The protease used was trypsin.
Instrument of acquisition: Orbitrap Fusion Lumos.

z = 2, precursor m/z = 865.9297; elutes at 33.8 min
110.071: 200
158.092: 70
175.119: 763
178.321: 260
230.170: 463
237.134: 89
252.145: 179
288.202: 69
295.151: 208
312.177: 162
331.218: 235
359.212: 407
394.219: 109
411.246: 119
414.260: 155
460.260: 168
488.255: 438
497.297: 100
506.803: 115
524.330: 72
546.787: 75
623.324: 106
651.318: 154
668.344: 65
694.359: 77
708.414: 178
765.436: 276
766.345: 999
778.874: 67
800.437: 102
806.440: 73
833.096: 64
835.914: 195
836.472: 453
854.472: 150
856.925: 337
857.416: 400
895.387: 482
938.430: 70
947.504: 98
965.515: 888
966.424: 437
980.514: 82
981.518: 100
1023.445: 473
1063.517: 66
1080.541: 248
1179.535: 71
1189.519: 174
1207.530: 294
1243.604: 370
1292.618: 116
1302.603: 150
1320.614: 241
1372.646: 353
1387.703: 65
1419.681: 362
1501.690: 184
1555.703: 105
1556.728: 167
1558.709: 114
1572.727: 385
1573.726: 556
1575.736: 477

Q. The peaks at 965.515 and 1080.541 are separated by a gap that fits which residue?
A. The gap comes to 115.026. The residue that fits is aspartate (D), residue mass 115.027.

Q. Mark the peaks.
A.
  766.345 b4
  965.515 y9
  175.119 y1
  895.387 b5
  1023.445 b7
  230.170 tag ion
  836.472 y8
  488.255 b2
  966.424 b6
  359.212 b1
  857.416 precursor-NH3^2
  1243.604 y11
  1419.681 b11
  1372.646 y12
  856.925 precursor-H2O^2
  1207.530 b9
  765.436 y7
  1080.541 y10
  1320.614 b10
  331.218 a1
  295.151 y2-NH3
  110.071 immonium H
  708.414 y6
  1189.519 b9-H2O
  460.260 a2
  1556.728 b12
  312.177 y2
  651.318 b3
  1302.603 b10-H2O
  411.246 y3
  1292.618 a10
  394.219 y3-NH3
  623.324 a3
  947.504 y9-H2O
  237.134 int. VH
  524.330 y4
  1179.535 a9
  938.430 a6
  158.092 y1-NH3
  778.874 b12^2
  1063.517 y10-NH3

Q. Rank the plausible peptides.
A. (+229.16)-Q(+0.98)EYDEAGPSIVHR (confidence 99%)